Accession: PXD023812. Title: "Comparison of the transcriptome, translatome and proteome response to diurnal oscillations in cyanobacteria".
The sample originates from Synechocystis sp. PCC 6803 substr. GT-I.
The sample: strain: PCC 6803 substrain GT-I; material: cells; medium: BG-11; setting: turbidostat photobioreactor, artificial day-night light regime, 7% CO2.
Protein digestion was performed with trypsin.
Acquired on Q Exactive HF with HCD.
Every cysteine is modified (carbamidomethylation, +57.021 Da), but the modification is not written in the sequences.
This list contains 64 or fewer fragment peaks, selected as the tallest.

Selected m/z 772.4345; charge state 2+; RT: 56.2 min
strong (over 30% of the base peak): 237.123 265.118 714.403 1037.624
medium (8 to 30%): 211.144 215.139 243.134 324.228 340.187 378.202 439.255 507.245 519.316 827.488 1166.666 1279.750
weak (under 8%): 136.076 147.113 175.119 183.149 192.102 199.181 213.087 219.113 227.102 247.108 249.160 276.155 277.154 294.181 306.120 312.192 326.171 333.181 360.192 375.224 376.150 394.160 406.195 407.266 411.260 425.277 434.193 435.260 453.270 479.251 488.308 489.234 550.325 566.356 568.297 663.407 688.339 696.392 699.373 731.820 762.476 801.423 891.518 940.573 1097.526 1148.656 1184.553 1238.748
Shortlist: {"TYIEPLIPEIVEK": 0.99}
Calculated mass: 1542.8545 Da | Backbone bonds with an ion: 10 of 12 | Organism: Synechocystis sp. | Order taken from the database: T1-Y2, P8-E9
Annotation: Y immonium 136.076, y1 147.113, PL-CO internal 183.149, PL internal 211.144, IE-CO internal 215.139, EP internal 227.102, a2 237.123, IE internal 243.134, b2-H2O 247.108, YI-CO internal 249.160, b2 265.118, y2 276.155, YI internal 277.154, PLI internal 324.228, IEP internal 340.187, b3-H2O 360.192, y3 375.224, b3 378.202, YIE internal 406.195, PEIV internal 439.255, IEPL internal 453.270, a4 479.251, y4 488.308, b4-H2O 489.234, b4 507.245, y9 2+ 519.316, PLIPE internal 550.325, PEIVE internal 568.297, PLIPEI internal 663.407, y6-H2O 696.392, b6-H2O 699.373, y6 714.403, y7 827.488, y8 940.573, y9 1037.624, y10-H2O 1148.656, y10 1166.666, y11 1279.750